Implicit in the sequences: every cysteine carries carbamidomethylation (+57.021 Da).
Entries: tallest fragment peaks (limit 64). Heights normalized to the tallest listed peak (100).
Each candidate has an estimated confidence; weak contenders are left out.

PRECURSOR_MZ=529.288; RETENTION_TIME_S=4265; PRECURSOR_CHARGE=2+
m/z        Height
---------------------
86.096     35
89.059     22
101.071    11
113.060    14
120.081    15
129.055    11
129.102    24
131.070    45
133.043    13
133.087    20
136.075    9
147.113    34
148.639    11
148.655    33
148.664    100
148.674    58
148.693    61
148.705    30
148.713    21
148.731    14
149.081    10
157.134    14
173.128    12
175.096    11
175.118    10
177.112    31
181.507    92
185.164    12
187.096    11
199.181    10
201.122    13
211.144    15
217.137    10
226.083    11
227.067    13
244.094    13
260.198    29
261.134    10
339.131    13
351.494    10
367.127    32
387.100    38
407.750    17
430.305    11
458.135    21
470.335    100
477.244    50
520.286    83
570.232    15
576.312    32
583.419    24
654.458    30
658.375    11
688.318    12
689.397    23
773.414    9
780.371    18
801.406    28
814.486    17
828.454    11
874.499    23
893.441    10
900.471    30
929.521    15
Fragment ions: {"147.113": "y1+ +K", "260.198": "y2+ +L", "470.335": "y4+ +PL", "583.419": "y5+ +L", "654.458": "y6+ +A", "814.486": "y7+ +C", "407.750": "y7++", "929.521": "y8+ +D", "244.094": "b2+ +QD", "129.102": "y1-H2O+", "226.083": "b2-H2O+", "227.067": "b2-NH3+", "387.100": "b3-NH3+", "458.135": "b4-NH3+", "570.232": "b5-H2O+", "780.371": "b7-H2O+", "101.071": "a1+", "520.286": "precursor-H2O++", "86.096": "imm L/I", "133.043": "imm C(cam)"}
Candidates, best first:
- QDCALPLLK 99%
Modifications: only the fixed ones
Chemical formula: C46H80N12O14S
Theoretical neutral mass: 1056.5638 Da
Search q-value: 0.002
Measured neutral mass: 1056.561 Da
Specificity: one end was not made by the enzyme
Residues whose order the peaks leave open: P6-L7

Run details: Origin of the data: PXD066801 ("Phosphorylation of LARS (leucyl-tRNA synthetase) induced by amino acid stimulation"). Taxonomy: Homo sapiens. Sample details: strain: HEK293T; material: cells; genotype: overexpression of FLAG-tagged LARS; extract: anti-FLAG affinity purification, in-gel digest of LARS band. The sample was digested using trypsin. Measurements were performed with Orbitrap Eclipse as the instrument.